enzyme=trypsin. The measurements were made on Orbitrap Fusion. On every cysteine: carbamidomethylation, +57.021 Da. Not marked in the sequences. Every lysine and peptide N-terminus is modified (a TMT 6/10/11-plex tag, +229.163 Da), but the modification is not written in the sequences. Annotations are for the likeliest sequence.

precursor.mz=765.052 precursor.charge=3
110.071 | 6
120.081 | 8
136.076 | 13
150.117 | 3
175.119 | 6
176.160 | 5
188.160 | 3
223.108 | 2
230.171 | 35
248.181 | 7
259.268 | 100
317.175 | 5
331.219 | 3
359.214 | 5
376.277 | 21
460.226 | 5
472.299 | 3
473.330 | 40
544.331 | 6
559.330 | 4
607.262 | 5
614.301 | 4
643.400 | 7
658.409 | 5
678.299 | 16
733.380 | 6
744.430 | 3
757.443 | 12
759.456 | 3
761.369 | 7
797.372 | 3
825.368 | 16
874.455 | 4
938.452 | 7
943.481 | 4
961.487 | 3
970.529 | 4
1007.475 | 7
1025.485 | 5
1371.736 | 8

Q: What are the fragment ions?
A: 376.277: y1 +K | 473.330: y2 +P | 658.409: y4 +GQ | 759.456: y5 +T | 460.226: b2 +DD | 607.262: b3 +M[Oxidation] | 678.299: b4 +A | 825.368: b5 +F | 938.452: b6 +L | 1025.485: b7 +S | 614.301: b4-CH4SO | 761.369: b5-CH4SO | 874.455: b6-CH4SO | 961.487: b7-CH4SO | 1007.475: b7-H2O | 797.372: a5 | 120.081: imm. F | 136.076: imm. Y | 230.171: intact tag

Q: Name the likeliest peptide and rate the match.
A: {"DDM[Oxidation]AFLSYTSGTTGQPK": "very strong"}

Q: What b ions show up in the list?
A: b2, b3, b4, b5, b6 and b7.